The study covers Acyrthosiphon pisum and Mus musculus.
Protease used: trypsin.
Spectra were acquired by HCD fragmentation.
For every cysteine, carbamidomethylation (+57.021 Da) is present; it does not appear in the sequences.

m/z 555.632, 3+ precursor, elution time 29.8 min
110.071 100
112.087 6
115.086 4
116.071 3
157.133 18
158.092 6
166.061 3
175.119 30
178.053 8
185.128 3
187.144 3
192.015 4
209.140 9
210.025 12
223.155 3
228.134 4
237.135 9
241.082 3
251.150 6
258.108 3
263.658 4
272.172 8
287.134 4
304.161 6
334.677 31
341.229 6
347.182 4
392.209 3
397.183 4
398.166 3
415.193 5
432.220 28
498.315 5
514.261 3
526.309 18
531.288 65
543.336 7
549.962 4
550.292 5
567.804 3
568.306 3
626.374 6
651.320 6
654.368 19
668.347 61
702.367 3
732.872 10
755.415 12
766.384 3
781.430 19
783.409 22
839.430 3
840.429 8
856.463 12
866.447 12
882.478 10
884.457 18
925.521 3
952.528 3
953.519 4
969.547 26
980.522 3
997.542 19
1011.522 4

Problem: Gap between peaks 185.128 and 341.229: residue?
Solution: The match is arginine (R): gap 156.101, residue mass 156.101.

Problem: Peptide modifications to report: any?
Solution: No.

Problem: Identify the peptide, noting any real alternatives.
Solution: AIRGQQETLHVQER
Confidence in the match: 0.99

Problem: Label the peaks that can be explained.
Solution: 110.071: imm. H; 112.087: imm. R-NH3; 157.133: a2+; 158.092: y1-NH3+; 175.119: y1+; 185.128: b2+; 209.140: internal HV-CO; 223.155: internal LH-CO; 228.134: internal VQ; 237.135: internal HV; 251.150: internal LH; 258.108: internal QE; 263.658: b5++; 287.134: y2-NH3+; 304.161: y2+; 334.677: y5++; 341.229: b3+; 392.209: b7++; 415.193: y3-NH3+; 432.220: y3+; 498.315: a5+; 514.261: y4-NH3+; 526.309: b5+; 531.288: y4+; 549.962: prec-NH3+++; 550.292: prec-NH3+++ isotope; 567.804: b10++; 568.306: b10++ isotope; 626.374: a6+; 651.320: y5-NH3+; 654.368: b6+; 668.347: y5+; 755.415: a7+; 766.384: b7-NH3+; 781.430: y6+; 783.409: b7+; 856.463: a8+; 866.447: b8-H2O+; 882.478: y7+; 884.457: b8+; 969.547: a9+; 980.522: b9-NH3+; 997.542: b9+; 1011.522: y8+

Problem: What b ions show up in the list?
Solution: b2, b3, b5, b6, b7, b8, b9 and b10.

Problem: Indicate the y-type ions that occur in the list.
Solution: y1, y2, y3, y4, y5, y6, y7 and y8.